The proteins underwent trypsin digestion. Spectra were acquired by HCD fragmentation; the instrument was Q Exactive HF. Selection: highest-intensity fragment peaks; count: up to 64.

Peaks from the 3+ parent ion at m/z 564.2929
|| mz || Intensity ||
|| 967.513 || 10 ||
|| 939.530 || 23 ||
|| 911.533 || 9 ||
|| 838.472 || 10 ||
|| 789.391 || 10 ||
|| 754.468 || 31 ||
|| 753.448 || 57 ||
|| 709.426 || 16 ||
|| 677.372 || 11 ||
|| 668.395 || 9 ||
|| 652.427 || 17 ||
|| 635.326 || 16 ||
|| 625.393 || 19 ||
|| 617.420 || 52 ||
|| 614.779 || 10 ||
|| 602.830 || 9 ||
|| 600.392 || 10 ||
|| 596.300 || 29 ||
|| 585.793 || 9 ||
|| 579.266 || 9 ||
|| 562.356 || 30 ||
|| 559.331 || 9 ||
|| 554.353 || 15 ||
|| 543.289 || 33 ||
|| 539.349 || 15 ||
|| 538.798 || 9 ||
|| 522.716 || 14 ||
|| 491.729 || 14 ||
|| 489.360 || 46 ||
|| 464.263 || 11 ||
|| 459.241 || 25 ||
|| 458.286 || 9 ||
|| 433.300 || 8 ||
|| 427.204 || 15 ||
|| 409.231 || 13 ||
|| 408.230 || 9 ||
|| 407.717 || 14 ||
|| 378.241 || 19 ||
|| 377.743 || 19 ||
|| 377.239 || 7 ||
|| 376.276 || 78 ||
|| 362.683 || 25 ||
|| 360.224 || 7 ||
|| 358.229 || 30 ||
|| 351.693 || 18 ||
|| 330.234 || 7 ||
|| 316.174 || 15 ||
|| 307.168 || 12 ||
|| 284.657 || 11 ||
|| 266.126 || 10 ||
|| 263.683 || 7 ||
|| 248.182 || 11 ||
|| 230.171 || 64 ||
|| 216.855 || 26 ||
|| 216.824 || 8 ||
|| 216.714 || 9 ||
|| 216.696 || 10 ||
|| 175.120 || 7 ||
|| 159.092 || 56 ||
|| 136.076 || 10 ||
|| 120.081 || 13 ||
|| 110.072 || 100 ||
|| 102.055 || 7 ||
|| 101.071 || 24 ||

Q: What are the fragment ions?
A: {"immonium H": 110.072, "y1": 376.276, "tag ion": 230.171, "immonium W": 159.092, "y2": 562.356, "b3": 596.300, "b4^2": 362.683, "b2": 459.241, "immonium Q": 101.071, "y3": 709.426, "b5^2": 427.204, "b6^2": 491.729, "immonium F": 120.081, "y4": 838.472, "y5": 967.513, "immonium E": 102.055}

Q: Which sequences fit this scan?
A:
- [+229.1629]-NDHQEEFWK[+229.1629] 0.99

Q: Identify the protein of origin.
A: Aminopeptidase B (Rnpep, O09175), residues 582 to 590.

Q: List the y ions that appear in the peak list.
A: y1, y2, y3, y4 and y5.